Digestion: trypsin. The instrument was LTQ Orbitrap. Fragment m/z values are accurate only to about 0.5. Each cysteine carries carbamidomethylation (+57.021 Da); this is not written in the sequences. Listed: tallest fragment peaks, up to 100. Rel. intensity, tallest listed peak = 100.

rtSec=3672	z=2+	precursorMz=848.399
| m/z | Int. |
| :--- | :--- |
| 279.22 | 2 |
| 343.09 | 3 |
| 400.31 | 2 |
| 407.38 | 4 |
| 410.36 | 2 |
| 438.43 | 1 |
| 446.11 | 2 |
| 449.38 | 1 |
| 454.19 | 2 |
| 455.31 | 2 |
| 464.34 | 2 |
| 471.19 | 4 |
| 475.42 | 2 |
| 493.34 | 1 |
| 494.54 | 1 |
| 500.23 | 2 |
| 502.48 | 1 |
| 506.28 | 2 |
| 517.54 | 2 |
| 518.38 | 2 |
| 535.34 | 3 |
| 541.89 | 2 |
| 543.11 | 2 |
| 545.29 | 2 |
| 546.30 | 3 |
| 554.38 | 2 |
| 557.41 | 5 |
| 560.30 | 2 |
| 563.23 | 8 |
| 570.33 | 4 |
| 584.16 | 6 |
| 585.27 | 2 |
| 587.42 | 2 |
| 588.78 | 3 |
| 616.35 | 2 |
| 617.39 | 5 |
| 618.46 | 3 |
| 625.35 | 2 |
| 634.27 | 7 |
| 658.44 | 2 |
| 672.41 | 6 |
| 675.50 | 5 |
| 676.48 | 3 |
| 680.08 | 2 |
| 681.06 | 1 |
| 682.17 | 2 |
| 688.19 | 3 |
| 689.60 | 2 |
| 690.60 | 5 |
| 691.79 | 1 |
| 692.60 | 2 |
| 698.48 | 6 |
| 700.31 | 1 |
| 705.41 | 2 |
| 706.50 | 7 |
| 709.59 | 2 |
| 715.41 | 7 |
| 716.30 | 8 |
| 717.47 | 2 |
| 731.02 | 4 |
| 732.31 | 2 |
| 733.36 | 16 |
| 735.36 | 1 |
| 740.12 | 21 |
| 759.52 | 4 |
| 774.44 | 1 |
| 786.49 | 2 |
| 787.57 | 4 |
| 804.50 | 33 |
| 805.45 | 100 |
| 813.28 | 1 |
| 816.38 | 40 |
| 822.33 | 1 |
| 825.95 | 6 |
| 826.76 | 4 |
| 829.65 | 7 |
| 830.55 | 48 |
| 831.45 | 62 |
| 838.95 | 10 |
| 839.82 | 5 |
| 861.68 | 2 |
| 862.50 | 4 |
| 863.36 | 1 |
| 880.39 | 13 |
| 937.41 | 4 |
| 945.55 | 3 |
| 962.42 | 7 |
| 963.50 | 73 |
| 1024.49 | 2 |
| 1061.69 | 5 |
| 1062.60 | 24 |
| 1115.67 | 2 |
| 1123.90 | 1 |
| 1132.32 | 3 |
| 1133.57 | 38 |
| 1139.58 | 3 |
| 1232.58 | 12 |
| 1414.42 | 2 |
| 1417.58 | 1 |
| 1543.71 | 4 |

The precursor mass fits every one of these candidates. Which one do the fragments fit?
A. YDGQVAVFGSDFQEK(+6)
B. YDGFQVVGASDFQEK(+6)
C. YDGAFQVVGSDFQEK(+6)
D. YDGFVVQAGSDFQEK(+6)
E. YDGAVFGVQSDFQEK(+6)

YDGQVAVFGSDFQEK(+6), candidate A. Count the b and y ions that match: 24 for A, 16 for B, 18 for C, 15 for D and 16 for E.

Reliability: 99%
Peaks accounted for: 279.22 b2, 446.11 b4-18, 535.34 a5, 546.30 b5-17, 557.41 y4, 563.23 b5, 616.35 b6-18, 634.27 b6, 672.41 y5, 705.41 a7, 715.41 b7-18, 716.30 b7-17, 717.47 b7-17 M+1, 733.36 b7, 816.38 y7, 838.95 p-18(2+), 862.50 b8-18, 880.39 b8, 937.41 b9, 963.50 y8, 1024.49 b10, 1062.60 y9, 1133.57 y10, 1139.58 b11, 1232.58 y11, 1543.71 b14